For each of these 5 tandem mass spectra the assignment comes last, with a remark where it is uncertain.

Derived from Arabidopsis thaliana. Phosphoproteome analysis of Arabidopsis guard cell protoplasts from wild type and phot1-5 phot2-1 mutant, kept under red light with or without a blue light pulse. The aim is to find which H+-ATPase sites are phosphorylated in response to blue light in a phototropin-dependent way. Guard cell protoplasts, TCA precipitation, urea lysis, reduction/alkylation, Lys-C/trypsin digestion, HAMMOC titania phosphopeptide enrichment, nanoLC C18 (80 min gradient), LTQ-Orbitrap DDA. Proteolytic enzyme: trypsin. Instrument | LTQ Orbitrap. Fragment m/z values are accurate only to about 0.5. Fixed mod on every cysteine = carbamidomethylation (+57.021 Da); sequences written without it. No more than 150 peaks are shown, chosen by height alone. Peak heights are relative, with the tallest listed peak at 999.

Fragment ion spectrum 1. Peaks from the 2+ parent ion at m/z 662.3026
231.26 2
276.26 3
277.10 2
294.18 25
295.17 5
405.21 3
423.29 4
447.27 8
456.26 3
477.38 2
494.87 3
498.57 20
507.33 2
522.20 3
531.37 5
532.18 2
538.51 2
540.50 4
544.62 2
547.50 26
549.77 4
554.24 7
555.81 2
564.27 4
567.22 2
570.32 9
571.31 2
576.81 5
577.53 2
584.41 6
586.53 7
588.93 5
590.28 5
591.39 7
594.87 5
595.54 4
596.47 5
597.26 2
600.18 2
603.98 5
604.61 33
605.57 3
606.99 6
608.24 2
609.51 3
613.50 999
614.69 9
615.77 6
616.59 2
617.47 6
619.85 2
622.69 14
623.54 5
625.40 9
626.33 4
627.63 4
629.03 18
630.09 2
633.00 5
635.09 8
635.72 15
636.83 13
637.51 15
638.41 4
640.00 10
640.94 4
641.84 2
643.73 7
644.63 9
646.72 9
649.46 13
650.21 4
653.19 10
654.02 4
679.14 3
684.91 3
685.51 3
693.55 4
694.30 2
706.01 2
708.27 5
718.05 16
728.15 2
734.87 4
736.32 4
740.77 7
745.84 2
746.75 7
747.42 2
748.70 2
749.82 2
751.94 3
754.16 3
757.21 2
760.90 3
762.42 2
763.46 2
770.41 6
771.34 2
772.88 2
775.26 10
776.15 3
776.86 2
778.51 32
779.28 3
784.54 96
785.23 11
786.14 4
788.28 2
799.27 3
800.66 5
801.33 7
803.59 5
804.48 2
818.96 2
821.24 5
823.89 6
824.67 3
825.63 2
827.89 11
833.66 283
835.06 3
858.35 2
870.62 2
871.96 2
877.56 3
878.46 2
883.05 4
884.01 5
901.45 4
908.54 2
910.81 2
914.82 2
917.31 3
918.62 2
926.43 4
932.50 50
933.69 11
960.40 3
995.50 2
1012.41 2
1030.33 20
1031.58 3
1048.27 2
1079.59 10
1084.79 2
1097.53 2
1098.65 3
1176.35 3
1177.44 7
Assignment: TES(+79.97)RSLFEFK
Assignment confidence: toss-up
Other candidates: TESRS(+79.97)LFEFK [long shot]
The peaks do not settle the modification site.
Precursor neutral mass: 1322.591 Da
Marked peaks (best match):
y_2 294.18
y_8^2 547.50
precursor-H3PO4^2 613.50
b_8-H3PO4 932.50
b_8-H3PO4 isotope 933.69

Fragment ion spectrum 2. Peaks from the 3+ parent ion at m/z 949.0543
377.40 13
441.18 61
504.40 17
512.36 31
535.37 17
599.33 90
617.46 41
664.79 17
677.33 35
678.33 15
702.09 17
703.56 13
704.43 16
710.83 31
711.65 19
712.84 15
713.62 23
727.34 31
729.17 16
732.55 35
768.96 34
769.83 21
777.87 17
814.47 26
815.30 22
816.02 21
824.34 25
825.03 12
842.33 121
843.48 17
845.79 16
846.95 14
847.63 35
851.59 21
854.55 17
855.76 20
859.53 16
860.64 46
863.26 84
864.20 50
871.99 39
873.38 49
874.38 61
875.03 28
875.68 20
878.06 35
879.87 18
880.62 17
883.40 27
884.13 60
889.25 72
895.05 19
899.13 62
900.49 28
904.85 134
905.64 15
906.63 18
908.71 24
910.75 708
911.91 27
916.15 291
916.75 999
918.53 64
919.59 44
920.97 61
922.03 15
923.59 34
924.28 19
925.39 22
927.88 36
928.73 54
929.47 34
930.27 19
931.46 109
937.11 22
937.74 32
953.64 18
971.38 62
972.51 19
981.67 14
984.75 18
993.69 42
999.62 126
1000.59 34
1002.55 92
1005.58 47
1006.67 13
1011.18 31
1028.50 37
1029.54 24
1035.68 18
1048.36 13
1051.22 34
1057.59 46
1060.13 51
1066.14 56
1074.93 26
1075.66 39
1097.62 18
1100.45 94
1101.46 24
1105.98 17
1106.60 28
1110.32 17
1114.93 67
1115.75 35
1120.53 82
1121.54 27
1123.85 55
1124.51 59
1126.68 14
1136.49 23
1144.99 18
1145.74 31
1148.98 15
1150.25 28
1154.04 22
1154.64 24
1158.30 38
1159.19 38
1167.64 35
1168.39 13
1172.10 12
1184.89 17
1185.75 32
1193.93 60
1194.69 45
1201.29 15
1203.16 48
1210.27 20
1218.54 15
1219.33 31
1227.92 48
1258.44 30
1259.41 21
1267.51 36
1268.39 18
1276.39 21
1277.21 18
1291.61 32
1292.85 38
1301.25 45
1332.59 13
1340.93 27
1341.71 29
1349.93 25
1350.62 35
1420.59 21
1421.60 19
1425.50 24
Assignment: RSFLLDDASDGNES(+79.97)GTEEDQSAFM(+15.99)K
Assignment confidence: very likely
Other candidates: RSFLLDDASDGNESGT(+79.97)EEDQSAFM(+15.99)K [long shot]
The peaks do not settle the modification site.
Monoisotopic mass: 2844.1433 Da
Error: -0.8 ppm
Cleavages seen: 14 of 24
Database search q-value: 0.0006
Precursor neutral mass: 2844.141 Da
Marked peaks (best match):
y_3 441.18
y_5 599.33
b_5 617.46
b_13^2 710.83
y_6 727.34
y_7 842.33
y_7 isotope 843.48
y_15^2 863.26
b_16^2 873.38
b_8-H2O 900.49
precursor-H3PO4^3 916.75
b_8 918.53
b_8 isotope 919.59
y_8 971.38
y_8 isotope 972.51
y_18^2 999.62
b_18^2 1002.55
b_9 1005.58
b_9 isotope 1006.67
b_20-H3PO4^2 1074.93
y_9 1100.45
y_9 isotope 1101.46
b_10 1120.53
b_10 isotope 1121.54
b_22-H3PO4^2 1154.04
y_11 1258.44
y_11 isotope 1259.41
b_12 1291.61
b_13 1420.59
b_13 isotope 1421.60
y_12 1425.50

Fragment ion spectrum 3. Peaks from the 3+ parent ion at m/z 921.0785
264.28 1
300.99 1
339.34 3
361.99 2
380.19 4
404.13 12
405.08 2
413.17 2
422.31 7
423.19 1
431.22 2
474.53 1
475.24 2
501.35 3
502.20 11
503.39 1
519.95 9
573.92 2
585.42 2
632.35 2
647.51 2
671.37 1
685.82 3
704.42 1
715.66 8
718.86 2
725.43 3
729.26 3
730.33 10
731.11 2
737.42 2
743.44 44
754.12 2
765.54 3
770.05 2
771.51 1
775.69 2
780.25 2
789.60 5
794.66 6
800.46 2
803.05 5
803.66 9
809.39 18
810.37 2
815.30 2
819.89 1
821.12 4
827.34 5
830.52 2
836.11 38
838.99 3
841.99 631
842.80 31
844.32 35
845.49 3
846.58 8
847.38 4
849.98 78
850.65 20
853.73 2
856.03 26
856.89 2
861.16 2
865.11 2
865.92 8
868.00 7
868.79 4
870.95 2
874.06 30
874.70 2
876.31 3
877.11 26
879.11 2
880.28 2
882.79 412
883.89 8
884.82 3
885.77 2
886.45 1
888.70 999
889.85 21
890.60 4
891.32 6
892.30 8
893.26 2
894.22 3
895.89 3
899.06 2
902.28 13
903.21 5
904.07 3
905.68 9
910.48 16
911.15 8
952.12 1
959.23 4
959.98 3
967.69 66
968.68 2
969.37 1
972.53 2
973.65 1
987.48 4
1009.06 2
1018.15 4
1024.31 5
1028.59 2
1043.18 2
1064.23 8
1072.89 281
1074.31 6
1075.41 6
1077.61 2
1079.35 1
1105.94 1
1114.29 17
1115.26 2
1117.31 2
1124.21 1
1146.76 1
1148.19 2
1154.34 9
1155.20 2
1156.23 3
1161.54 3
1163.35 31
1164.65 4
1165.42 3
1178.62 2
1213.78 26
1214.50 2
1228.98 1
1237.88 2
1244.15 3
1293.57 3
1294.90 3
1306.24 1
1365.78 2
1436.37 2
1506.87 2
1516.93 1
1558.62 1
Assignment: S(+79.97)APTT(+79.97)PINQNAAAAFAAVSEEERQK
Assignment confidence: toss-up
Other candidates: SAPT(+79.97)T(+79.97)PINQNAAAAFAAVSEEERQK [long shot]; S(+79.97)APT(+79.97)TPINQNAAAAFAAVSEEERQK [long shot]
The peaks do not settle the modification site.
Precursor neutral mass: 2760.214 Da
Marked peaks (best match):
y_21-H3PO4^3 743.44
y_23^3 841.99
b_8-H3PO4 844.32
b_8-H3PO4 isotope 845.49
precursor-H3PO4^3 888.70
y_18^2 967.69
y_20^2 1072.89
y_21^2 1163.35

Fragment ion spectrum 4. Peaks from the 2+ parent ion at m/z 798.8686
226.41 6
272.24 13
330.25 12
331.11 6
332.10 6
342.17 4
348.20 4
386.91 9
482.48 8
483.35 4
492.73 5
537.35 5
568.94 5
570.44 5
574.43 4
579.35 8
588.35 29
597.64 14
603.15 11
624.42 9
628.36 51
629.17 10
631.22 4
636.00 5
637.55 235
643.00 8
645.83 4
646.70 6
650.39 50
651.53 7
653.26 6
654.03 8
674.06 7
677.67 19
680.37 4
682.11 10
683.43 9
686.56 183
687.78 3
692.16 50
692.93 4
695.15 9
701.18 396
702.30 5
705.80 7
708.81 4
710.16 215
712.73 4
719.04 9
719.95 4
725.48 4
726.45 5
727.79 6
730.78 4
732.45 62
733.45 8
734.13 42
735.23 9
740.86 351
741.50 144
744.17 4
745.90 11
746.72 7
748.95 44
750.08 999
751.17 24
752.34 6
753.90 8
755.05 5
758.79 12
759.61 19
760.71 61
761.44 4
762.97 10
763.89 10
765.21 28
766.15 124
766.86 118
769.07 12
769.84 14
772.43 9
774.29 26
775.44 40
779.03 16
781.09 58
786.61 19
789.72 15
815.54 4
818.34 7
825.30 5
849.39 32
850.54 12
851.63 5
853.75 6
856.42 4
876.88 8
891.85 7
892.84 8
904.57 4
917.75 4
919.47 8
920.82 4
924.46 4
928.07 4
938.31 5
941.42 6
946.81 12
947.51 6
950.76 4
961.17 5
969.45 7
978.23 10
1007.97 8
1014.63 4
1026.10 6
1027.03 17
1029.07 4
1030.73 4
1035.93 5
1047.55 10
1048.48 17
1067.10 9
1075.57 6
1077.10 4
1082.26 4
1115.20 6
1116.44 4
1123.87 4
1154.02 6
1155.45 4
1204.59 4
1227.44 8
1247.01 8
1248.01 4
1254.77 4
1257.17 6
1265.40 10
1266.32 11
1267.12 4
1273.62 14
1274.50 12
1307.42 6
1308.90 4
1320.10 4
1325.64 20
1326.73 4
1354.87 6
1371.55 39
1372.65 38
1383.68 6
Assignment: unidentified
Precursor neutral mass: 1595.723 Da

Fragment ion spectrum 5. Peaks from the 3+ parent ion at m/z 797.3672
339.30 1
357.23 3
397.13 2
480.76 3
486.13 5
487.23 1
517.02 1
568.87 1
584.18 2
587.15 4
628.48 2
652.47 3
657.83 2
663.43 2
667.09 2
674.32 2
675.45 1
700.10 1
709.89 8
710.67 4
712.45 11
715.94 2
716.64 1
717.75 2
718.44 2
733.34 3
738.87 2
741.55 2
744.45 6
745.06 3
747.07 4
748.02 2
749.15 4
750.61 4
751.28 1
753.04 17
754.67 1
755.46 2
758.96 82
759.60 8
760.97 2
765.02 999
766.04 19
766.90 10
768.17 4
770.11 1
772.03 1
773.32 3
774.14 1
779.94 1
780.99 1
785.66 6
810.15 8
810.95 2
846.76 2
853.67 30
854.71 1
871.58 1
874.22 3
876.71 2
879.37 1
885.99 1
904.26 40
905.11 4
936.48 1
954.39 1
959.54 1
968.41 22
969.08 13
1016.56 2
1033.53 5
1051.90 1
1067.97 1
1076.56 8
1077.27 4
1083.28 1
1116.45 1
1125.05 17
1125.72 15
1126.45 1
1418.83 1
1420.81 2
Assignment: AS(+79.97)SEETSSIDTNELITDLKEK
Assignment confidence: long shot
Other candidates: ASS(+79.97)EETSSIDTNELITDLKEK [long shot]
The peaks do not settle the modification site.
Precursor neutral mass: 2389.080 Da
Marked peaks (best match):
precursor-H3PO4^3 765.02
y_15^2 853.67
y_16^2 904.26
y_17^2 968.41